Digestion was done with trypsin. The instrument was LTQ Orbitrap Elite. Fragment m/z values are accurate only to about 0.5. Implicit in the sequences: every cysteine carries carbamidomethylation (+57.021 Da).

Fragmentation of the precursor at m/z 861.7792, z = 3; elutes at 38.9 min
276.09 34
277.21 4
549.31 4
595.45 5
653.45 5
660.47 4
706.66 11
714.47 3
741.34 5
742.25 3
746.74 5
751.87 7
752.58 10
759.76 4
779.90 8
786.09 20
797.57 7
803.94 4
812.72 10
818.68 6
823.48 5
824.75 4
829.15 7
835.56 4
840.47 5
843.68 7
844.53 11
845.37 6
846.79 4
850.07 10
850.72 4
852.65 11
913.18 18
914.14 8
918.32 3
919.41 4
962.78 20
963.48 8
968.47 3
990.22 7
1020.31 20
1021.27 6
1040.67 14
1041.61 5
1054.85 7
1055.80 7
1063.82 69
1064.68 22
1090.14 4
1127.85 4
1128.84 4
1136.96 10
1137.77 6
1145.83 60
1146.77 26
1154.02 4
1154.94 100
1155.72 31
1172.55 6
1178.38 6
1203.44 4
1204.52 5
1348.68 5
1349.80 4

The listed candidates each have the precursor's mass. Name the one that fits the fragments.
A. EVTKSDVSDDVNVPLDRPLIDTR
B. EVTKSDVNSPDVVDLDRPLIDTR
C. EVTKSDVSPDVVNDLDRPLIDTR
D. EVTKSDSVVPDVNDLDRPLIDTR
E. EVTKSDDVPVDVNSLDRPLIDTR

The answer is B. How many b and y ions match? 13 for A, 15 for B, 13 for C, 12 for D and 10 for E.

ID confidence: 0.99
Assigned peaks: b21(2+) = 1154.94, y19(2+) = 1063.82, b21-H2O(2+) = 1145.83, y2 = 276.09, y21(3+) = 786.09, y18(2+) = 1020.31, y17(2+) = 962.78, y16(2+) = 913.18, b19(2+) = 1040.67, y7-H2O = 852.65, y12(2+) = 706.66, y14(2+) = 812.72, y21(2+) = 1178.38, b11 = 1172.55, b7-H2O = 741.34, y20(2+) = 1127.85, b6 = 660.47, y8-NH3 = 968.47, y6 = 714.47